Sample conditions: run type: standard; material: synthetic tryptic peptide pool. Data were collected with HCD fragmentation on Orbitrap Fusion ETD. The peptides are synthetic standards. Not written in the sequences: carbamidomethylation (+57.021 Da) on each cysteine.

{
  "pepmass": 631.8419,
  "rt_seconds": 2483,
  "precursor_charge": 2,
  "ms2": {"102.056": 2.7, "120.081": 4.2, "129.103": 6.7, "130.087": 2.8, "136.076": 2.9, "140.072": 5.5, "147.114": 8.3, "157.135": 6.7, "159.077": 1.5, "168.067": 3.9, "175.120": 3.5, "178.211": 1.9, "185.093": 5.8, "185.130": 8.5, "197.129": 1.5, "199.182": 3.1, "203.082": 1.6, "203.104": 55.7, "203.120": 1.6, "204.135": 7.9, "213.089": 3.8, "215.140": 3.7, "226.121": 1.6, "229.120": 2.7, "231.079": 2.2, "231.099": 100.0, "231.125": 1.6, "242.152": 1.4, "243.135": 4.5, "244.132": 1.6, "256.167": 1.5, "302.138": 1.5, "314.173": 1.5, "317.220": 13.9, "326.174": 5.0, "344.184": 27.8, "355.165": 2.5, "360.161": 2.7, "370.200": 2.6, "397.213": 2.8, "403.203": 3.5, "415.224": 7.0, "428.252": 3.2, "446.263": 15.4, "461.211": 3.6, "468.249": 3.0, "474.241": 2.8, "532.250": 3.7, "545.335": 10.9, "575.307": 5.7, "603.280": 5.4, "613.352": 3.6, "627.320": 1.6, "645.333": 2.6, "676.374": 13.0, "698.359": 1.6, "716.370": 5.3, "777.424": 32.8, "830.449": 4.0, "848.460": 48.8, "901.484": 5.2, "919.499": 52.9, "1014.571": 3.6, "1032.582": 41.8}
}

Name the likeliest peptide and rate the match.
TELAATMVELGK
Match confidence: 99%

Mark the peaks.
102.06 imm(E) | 129.10 y_1-H2O | 130.09 y_1-NH3 | 147.11 y_1 | 157.14 internal LA-CO | 185.13 internal LA | 203.10 a_2 | 204.14 y_2 | 213.09 b_2-H2O | 215.14 internal EL-CO | 226.12 internal AAT-H2O | 229.12 internal VE | 231.10 b_2 | 243.14 internal EL | 244.13 internal AAT | 256.17 internal LAA | 314.17 internal ELA | 317.22 y_3 | 326.17 b_3-H2O | 344.18 b_3 | 360.16 internal MVE | 397.21 b_4-H2O | 403.20 internal ATMV | 415.22 b_4 | 428.25 y_4-H2O | 446.26 y_4 | 461.21 internal TMVE | 468.25 b_5-H2O | 545.34 y_5 | 676.37 y_6 | 777.42 y_7 | 830.45 y_8-H2O | 848.46 y_8 | 901.48 y_9-H2O | 919.50 y_9 | 1014.57 y_10-H2O | 1032.58 y_10

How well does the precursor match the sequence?
+8.3 ppm, based on a calculated m/z of 631.8367.

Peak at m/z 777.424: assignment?
What appears at m/z 777.424 is y_7, namely the last 7 residues (TMVELGK), charge 1+.

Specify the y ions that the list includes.
y1, y2, y3, y4, y5, y6, y7, y8, y9 and y10.

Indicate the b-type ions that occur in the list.
b2, b3 and b4.